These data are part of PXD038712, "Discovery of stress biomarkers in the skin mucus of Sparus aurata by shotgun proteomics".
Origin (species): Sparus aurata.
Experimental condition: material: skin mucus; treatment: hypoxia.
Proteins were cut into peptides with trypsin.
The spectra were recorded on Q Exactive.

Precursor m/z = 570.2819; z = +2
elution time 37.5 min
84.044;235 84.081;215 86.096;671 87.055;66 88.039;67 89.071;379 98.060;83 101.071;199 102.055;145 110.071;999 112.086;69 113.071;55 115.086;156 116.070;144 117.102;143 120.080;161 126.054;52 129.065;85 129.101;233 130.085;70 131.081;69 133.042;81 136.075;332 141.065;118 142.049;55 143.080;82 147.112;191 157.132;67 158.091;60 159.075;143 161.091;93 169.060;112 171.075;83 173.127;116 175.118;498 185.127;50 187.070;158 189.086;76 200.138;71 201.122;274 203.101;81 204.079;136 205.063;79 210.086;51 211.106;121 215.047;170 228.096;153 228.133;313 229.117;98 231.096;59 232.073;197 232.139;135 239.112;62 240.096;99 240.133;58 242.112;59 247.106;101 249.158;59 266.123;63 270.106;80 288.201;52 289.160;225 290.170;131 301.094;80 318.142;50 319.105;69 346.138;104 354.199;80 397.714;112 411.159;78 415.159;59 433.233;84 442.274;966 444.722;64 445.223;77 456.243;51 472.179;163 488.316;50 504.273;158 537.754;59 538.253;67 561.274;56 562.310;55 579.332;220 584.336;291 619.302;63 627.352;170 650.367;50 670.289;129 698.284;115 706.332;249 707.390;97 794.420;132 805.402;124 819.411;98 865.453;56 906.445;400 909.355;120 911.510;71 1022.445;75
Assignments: y(1) at 175.118, y(2) at 232.139, y(4) at 442.274, y(5) at 579.332, y(5)^2 at 290.170, y(6) at 650.367, y(7) at 707.390, y(7)^2 at 354.199, y(8) at 794.420, y(8)^2 at 397.714, y(9) at 865.453, y(9)^2 at 433.233, b(3) at 346.138, b(7) at 698.284, y(1)-NH3 at 158.091, y(5)-NH3 at 562.310, b(4)-H2O at 415.159, b(5)-H2O at 472.179, a(1) at 84.044, a(2) at 247.106, a(3) at 318.142, a(7) at 670.289, p-H2O^2 at 561.274, internal GAH at 266.123, immonium L/I at 86.096, immonium Q at 101.071, immonium H at 110.071, immonium R-NH3 at 112.086, immonium Y at 136.075
Best hit: (pyro)-QYASGAHPIGR
Est. probability: 99%
Modifications: cyclisation to pyroglutamate on the N-terminus | Formula: C50H74N16O15 | Mass error: -2.4 ppm | Share of listed intensity explained: 42% | Bond coverage: 8 of 10 | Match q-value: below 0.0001 | Species: Sparus aurata | Neutral mass: 1138.549 Da